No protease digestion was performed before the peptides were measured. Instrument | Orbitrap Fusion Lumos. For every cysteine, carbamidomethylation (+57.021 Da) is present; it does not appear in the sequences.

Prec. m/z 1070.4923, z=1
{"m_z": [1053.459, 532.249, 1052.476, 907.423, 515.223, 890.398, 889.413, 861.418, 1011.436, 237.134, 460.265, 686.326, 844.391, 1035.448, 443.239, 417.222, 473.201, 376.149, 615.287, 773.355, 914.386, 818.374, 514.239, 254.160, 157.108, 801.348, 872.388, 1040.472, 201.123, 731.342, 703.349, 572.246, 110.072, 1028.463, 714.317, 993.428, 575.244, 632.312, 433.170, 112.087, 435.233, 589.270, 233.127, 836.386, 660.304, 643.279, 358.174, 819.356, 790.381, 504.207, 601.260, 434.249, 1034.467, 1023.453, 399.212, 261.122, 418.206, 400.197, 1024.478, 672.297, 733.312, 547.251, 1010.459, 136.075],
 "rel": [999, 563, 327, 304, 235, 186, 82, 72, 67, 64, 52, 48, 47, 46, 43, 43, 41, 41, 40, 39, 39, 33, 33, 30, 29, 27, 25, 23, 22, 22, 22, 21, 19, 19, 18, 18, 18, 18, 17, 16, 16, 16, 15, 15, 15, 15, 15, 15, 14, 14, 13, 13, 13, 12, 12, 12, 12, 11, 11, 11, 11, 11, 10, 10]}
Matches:
- RPYDGAASAY 99%
Modified residues: none
Monoisotopic mass: 1069.4829 Da
Intensity explained: 62%
Bond coverage: 9 of 9
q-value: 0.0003
Neutral mass: 1069.485 Da
Order not shown by the fragments: none
Assignments: 112.087 (R-NH3 immonium); 136.075 (Y immonium); 233.127 (internal PY-CO); 254.160 (b2); 261.122 (internal PY); 376.149 (internal PYD); 417.222 (b3); 433.170 (internal PYDG); 504.207 (internal PYDGA); 532.249 (b4); 572.246 (b5-NH3); 575.244 (internal PYDGAA); 589.270 (b5); 632.312 (a6); 643.279 (b6-NH3); 660.304 (b6); 703.349 (a7); 714.317 (b7-NH3); 731.342 (b7); 790.381 (a8); 801.348 (b8-NH3); 818.374 (b8); 861.418 (a9); 872.388 (b9-NH3); 889.413 (b9); 914.386 (y9); 1052.476 (p-H2O); 1053.459 (p-NH3)